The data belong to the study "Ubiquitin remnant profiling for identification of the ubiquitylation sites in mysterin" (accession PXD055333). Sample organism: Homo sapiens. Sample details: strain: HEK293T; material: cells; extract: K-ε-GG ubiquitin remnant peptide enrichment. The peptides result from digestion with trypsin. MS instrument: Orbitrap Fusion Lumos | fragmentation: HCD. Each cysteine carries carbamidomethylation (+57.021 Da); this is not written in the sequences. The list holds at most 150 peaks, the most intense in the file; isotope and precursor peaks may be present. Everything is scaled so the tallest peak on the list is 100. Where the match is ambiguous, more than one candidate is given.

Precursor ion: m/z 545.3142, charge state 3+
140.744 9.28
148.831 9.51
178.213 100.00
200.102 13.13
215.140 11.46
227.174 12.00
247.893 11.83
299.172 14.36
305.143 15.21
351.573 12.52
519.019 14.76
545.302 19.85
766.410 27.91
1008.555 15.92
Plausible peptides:
1. LTVAQIK(+114.04)AGYQSLK - 0.60
Neutral mass: 1632.921 Da
Annotation: b(2) 215.140 | int(VAQ) 299.172 | y(7) 766.410 | y(8) 1008.555